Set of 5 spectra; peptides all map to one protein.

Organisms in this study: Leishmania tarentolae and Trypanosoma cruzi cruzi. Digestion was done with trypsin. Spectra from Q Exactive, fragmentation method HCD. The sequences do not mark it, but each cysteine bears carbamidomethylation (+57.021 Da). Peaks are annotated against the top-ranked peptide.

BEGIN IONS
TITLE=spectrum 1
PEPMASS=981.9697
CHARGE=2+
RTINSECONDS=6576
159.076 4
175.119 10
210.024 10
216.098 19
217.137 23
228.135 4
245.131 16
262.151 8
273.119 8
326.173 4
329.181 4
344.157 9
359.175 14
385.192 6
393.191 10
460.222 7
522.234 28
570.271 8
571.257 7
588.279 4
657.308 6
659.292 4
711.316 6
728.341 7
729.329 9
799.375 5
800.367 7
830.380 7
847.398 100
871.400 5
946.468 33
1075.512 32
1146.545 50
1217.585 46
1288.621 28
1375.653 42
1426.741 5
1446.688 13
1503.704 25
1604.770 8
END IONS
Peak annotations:
m/z 175.12: y1
m/z 262.15: y2
m/z 393.19: y3
m/z 522.23: y4
m/z 847.40: y7
m/z 946.47: y8
m/z 1075.51: y9
m/z 1146.55: y10
m/z 1217.59: y11
m/z 1288.62: y12
m/z 1375.65: y13
m/z 1446.69: y14
m/z 1503.70: y15
m/z 1604.77: y16
m/z 245.13: b2
m/z 359.18: b3
m/z 460.22: b4
m/z 588.28: b6
m/z 570.27: b6-H2O
m/z 571.26: b6-NH3
m/z 657.31: b7-H2O
m/z 728.34: b8-H2O
m/z 729.33: b8-NH3
m/z 799.38: b9-H2O
m/z 800.37: b9-NH3
m/z 871.40: b10-NH3
m/z 217.14: a2
m/z 159.08: internal TG
m/z 216.10: internal NT
m/z 228.14: internal LN
m/z 273.12: internal NTG
m/z 326.17: internal EVP
m/z 329.18: internal LNT
m/z 344.16: internal NTGA
Candidate peptides:
  MLNTGASAAAEVPLDEMSR: 99%

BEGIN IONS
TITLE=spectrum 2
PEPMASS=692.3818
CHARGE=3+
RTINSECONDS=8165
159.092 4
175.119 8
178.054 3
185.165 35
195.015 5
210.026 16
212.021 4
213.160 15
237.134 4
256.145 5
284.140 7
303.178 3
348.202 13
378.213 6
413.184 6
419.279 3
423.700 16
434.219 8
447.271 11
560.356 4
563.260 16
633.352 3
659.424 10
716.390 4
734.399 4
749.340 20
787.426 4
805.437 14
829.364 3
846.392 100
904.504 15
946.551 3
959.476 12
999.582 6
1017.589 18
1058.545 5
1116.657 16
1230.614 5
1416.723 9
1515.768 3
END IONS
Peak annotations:
m/z 175.12: y1
m/z 303.18: y2
m/z 434.22: y3
m/z 563.26: y4
m/z 749.34: y5
m/z 846.39: y6
m/z 423.70: y6(2+)
m/z 959.48: y7
m/z 1058.55: y8
m/z 1515.77: y12
m/z 213.16: b2
m/z 560.36: b5
m/z 659.42: b6
m/z 946.55: b8
m/z 1017.59: b9
m/z 1116.66: b10
m/z 829.36: y6-NH3
m/z 999.58: b9-H2O
m/z 185.17: a2
m/z 237.13: internal HV
m/z 256.15: internal PW-CO
m/z 284.14: internal PW
m/z 348.20: internal PLH
m/z 413.18: internal PWE
m/z 447.27: internal VPLH
m/z 633.35: internal PLHVW
m/z 734.40: internal PLHVWT
m/z 159.09: imm(W)
Candidate peptides:
  IVPLHVWTAVLPWEMQR: 99%

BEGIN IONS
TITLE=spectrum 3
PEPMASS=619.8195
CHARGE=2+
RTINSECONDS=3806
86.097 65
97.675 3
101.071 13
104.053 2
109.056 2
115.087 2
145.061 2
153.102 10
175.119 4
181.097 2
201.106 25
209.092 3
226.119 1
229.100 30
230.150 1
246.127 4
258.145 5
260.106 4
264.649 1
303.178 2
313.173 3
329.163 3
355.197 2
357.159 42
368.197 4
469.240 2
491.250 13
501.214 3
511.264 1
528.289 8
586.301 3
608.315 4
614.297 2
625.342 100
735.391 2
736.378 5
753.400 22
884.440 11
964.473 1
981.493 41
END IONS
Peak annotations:
m/z 175.12: y1
m/z 303.18: y2
m/z 528.29: y4
m/z 625.34: y5
m/z 313.17: y5(2+)
m/z 753.40: y6
m/z 884.44: y7
m/z 981.49: y8
m/z 491.25: y8(2+)
m/z 145.06: b2
m/z 258.15: b3
m/z 355.20: b4
m/z 614.30: b6
m/z 511.26: y4-NH3
m/z 608.32: y5-NH3
m/z 736.38: y6-NH3
m/z 964.47: y8-NH3
m/z 230.15: a3
m/z 586.30: a6
m/z 201.11: internal PM-CO
m/z 226.12: internal QP
m/z 229.10: internal PM
m/z 260.11: internal MQ
m/z 357.16: internal PMQ
m/z 86.10: imm(L/I)
m/z 101.07: imm(Q)
m/z 104.05: imm(M)
Candidate peptides:
  SGIPMQPPQQR: 99%

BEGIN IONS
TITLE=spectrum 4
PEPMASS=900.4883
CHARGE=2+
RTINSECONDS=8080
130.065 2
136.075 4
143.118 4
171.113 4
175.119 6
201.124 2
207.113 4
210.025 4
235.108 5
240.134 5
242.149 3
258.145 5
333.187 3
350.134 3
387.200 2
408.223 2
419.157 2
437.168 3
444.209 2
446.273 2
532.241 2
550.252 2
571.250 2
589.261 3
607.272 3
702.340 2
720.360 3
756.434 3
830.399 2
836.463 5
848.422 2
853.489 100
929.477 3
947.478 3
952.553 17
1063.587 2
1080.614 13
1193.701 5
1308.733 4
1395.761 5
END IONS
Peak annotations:
m/z 175.12: y1
m/z 333.19: y3
m/z 446.27: y4
m/z 756.43: y7
m/z 853.49: y8
m/z 952.55: y9
m/z 1080.61: y10
m/z 1193.70: y11
m/z 1308.73: y12
m/z 1395.76: y13
m/z 171.11: b2
m/z 258.15: b3
m/z 607.27: b6
m/z 720.36: b7
m/z 848.42: b8
m/z 947.48: b9
m/z 836.46: y8-NH3
m/z 1063.59: y10-NH3
m/z 240.13: b3-H2O
m/z 387.20: b4-H2O
m/z 589.26: b6-H2O
m/z 702.34: b7-H2O
m/z 830.40: b8-H2O
m/z 929.48: b9-H2O
m/z 143.12: a2
m/z 201.12: internal LS
m/z 207.11: internal SF-CO
m/z 235.11: internal SF
m/z 242.15: internal LQ
m/z 350.13: internal FSD
m/z 408.22: internal VPPN
m/z 437.17: internal SFSD
m/z 444.21: internal SDLQ
Candidate peptides:
  GLSFSDLQVPPNVLSAR: 99%

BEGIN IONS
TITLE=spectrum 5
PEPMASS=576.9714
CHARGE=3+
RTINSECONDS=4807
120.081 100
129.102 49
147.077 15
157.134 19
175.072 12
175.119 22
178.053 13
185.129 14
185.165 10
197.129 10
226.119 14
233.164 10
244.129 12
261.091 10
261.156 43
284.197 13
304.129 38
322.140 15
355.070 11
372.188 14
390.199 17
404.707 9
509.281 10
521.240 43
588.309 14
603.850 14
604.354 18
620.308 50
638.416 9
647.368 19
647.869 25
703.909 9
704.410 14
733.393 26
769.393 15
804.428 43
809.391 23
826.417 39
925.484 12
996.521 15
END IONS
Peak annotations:
m/z 261.16: y2
m/z 390.20: y3
m/z 521.24: y4
m/z 620.31: y5
m/z 733.39: y6
m/z 804.43: y7
m/z 769.39: b6
m/z 826.42: b7
m/z 925.48: b8
m/z 996.52: b9
m/z 129.10: y1-H2O
m/z 244.13: y2-NH3
m/z 372.19: y3-H2O
m/z 509.28: b4-NH3
m/z 809.39: b7-NH3
m/z 404.71: b7-H2O(2+)
m/z 157.13: internal AL-CO
m/z 185.13: internal AL
m/z 261.09: internal ME
m/z 284.20: internal VAL
Candidate peptides:
  QLRQQDGVALVMENK: 99%

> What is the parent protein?
Uncharacterized protein (LtaPh_1708400, A0A640KF08, Leishmania tarentolae).

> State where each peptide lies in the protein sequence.
IVPLHVWTAVLPWEMQR (139-155), GLSFSDLQVPPNVLSAR (156-172), SGIPMQPPQQR (209-219), QLRQQDGVALVMENK (331-345), MLNTGASAAAEVPLDEMSR (523-541).

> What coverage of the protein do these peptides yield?
The covered part amounts to 79 of 807 residues (10%).